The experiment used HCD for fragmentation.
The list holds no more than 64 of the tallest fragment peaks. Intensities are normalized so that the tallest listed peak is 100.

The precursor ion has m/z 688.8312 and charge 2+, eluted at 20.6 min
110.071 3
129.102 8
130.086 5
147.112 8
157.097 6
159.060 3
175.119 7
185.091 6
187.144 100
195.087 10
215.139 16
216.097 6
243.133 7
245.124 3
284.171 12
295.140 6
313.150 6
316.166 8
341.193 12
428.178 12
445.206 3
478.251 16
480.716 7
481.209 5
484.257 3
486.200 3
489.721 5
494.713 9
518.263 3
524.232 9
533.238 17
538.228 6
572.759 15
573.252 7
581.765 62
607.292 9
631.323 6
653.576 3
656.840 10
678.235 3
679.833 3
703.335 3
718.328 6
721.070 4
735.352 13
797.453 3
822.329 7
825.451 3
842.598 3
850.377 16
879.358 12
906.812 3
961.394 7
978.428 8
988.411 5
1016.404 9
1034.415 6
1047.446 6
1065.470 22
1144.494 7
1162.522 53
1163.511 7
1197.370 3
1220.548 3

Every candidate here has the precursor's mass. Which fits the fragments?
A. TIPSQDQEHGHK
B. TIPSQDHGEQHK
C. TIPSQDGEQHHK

Final answer: A, TIPSQDQEHGHK.

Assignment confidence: 0.99
Fragment ions:
ion	m/z
imm. H	110.07
y1-H2O	129.10
y1-NH3	130.09
y1	147.11
int. PS-CO	157.10
int. PS	185.09
a2	187.14
int. HG	195.09
b2	215.14
int. SQ	216.10
y2	284.17
int. PSQ-H2O	295.14
int. PSQ	313.15
y3	341.19
int. PSQD	428.18
y4	478.25
y8-H2O++	480.72
y8-NH3++	481.21
y8++	489.72
y9-H2O++	524.23
y9++	533.24
y10-H2O++	572.76
y10-NH3++	573.25
y10++	581.77
y5	607.29
y6-NH3	718.33
y6	735.35
y7	850.38
y9	1065.47
y10	1162.52